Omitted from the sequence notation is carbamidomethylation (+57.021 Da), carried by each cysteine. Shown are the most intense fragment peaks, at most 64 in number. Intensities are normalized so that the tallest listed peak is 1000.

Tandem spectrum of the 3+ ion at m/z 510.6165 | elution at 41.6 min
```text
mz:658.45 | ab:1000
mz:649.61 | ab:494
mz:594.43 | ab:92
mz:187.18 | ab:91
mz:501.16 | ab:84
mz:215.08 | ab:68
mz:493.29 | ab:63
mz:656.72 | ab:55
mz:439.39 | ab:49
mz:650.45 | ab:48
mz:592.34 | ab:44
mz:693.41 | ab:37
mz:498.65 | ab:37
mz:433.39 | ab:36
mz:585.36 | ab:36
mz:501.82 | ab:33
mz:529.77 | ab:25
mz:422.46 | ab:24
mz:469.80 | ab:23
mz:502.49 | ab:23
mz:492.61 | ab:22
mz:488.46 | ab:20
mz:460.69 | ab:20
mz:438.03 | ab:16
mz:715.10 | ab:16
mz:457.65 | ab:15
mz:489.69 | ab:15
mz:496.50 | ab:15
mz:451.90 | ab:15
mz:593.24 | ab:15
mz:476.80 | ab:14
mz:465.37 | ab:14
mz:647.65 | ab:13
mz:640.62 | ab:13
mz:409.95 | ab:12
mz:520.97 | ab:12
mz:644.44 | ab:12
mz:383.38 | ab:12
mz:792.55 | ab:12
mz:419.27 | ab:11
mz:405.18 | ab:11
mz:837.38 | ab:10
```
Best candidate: TLQEEHVTVAQLR[+6.0201] (0.99)
Modifications: a heavy SILAC label on R13
Matched intensity: 75%
Protein match: Plectin (Plec, Q9QXS1)
Residues: 1740-1752
Organism: Mus musculus
Observed mass: 1528.828 Da
Stretches of unproven order: T1-L2, E5-V7, A10-R13
Fragment ions: [(658.45, "y11^2"), (649.61, "y11-H2O^2"), (594.43, "y10^2"), (187.18, "a2"), (215.08, "b2"), (493.29, "y4"), (592.34, "y5"), (693.41, "y6"), (585.36, "y10-H2O^2"), (529.77, "y9^2"), (469.80, "b8^2"), (460.69, "b8-H2O^2"), (593.24, "y5 M+1"), (837.38, "b7")]

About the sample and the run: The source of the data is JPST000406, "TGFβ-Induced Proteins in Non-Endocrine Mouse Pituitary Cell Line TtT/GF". The sample was taken from Mus musculus. Recorded for this sample: strain: TtT/GF; material: cultured cells; silac mix: vehicle (light) and TGFβ (heavy); fraction: fraction 8. The enzyme used for digestion was trypsin. Mass spectrometer: LTQ Orbitrap. The fragment scans are low resolution (about ±0.5 m/z).